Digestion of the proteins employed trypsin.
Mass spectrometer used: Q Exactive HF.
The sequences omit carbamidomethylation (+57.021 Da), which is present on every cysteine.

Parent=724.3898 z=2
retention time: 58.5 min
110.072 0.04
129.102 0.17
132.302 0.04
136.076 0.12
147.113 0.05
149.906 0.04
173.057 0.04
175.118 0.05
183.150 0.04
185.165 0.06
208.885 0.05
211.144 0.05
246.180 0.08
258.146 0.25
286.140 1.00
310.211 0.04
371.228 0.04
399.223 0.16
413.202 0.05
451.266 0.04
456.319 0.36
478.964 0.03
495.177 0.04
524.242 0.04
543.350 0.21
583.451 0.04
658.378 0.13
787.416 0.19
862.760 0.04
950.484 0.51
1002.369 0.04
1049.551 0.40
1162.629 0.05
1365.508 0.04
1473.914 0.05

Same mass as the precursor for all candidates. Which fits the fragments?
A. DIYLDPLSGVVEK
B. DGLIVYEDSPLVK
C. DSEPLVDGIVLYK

B fits best.

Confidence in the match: high
Peak assignments: 129.102 is y1-H2O, 136.076 is immonium Y, 147.113 is y1, 173.057 is b2, 183.150 is PL-CO internal, 211.144 is PL internal, 246.180 is y2, 258.146 is a3, 286.140 is b3, 310.211 is PLV internal, 371.228 is a4, 399.223 is b4, 413.202 is DSPL internal, 456.319 is y4, 543.350 is y5, 658.378 is y6, 787.416 is y7, 950.484 is y8, 1049.551 is y9, 1162.629 is y10